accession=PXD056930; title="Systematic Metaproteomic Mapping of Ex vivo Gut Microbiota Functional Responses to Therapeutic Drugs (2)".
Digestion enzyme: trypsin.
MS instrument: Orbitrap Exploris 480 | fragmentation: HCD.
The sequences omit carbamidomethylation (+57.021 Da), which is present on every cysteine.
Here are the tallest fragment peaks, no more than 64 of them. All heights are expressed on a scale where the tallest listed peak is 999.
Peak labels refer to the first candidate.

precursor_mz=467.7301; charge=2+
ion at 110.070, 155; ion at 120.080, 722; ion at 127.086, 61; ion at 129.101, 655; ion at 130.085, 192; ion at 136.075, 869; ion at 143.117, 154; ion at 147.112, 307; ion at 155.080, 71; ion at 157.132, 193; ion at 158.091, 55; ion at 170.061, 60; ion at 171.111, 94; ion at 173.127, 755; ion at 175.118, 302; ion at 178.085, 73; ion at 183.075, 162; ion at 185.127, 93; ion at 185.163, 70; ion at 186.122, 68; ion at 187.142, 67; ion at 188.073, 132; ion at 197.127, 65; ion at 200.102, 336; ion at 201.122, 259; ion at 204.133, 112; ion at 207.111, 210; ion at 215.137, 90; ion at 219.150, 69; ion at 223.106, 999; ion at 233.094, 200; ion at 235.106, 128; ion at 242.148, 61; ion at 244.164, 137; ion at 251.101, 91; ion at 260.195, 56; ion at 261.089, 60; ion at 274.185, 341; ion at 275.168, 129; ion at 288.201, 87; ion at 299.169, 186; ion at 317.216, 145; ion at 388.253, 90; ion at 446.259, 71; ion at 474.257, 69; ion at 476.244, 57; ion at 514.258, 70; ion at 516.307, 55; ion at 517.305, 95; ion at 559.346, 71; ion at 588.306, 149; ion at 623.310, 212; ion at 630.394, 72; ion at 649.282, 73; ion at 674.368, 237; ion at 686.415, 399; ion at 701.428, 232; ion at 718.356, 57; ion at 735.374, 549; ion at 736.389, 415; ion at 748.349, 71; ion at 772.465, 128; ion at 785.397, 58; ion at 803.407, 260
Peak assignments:
ion	m/z
y1	147.112
y2	260.195
y3	317.216
y4	446.259
y5	559.346
y6	674.368
y7	803.407
b2	261.089
y1-H2O	129.101
y1-NH3	130.085
y7-H2O	785.397
a2	233.094
Assignment: MEDLEGLK
Reliability: 0.90
Modifications: none
Monoisotopic mass: 933.4477 Da
Mass error: -2.2 ppm
Matched intensity: 18%
Bond coverage: 7 of 7
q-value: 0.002
Precursor neutral mass: 933.446 Da
Order not shown by the fragments: none